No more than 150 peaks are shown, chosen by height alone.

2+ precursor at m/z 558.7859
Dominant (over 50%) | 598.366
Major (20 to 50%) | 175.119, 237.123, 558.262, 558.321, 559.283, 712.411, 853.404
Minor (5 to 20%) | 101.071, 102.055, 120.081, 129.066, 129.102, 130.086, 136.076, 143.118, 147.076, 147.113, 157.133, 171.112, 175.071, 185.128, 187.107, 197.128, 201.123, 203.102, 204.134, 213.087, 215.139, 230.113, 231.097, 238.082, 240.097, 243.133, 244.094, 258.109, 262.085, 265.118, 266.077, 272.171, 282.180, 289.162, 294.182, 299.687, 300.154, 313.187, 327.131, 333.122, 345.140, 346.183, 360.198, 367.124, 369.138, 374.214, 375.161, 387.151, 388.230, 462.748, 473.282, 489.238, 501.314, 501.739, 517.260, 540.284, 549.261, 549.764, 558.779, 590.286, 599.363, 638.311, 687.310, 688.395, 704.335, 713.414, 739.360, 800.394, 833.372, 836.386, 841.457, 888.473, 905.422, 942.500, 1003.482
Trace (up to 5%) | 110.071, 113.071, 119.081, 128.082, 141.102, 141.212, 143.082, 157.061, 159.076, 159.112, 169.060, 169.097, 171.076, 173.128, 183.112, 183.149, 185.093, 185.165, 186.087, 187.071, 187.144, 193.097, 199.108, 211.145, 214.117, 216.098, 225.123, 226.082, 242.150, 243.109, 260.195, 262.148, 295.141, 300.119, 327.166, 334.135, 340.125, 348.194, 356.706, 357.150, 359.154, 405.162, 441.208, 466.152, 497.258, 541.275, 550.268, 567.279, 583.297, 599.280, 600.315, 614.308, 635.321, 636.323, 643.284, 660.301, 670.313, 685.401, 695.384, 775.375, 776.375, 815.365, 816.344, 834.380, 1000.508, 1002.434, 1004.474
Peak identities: 175.119 y1 +R | 289.162 y2 +N | 388.230 y3 +V | 501.314 y4 +L | 598.366 y5 +P | 299.687 y5++ | 712.411 y6 +N | 356.706 y6++ | 841.457 y7 +E | 942.500 y8 +T | 175.071 b2 +SS | 405.162 b4 +TE | 695.384 y6-NH3 | 348.194 y6-NH3++ | 462.748 y8-H2O++ | 157.061 b2-H2O | 258.109 b3-H2O | 387.151 b4-H2O | 147.076 a2 | 327.131 internal-TEN-H2O | 345.140 internal-TEN | 102.055 E immonium | 713.414 y6 13C
Possible sequences:
1) SSTENPLVNR, 99%
Mods: none | Error: +0.1 ppm | Backbone bonds with an ion: 8 of 9 | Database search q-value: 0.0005 | Protein match: WW domain-containing protein (AXG93_4874s1410, A0A176WHZ5) | Taxon: Marchantia polymorpha | Precursor neutral mass: 1115.557 Da | Order taken from the database: none

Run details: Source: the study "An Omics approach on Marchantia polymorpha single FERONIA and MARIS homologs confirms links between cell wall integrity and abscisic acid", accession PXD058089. The biological material was derived from Marchantia polymorpha. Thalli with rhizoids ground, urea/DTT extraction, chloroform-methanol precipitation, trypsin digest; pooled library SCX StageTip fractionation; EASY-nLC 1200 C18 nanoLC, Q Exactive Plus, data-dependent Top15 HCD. The sample: run type: fraction series; material: thallus with rhizoids; pooled conditions: Tak-1, Tak-2, Mpfer-1, Mpmri-1; extract: strong cation exchange fractionation; fraction: SCX fraction 5. The sample was digested using trypsin. Which instrument and fragmentation? Q Exactive Plus and HCD.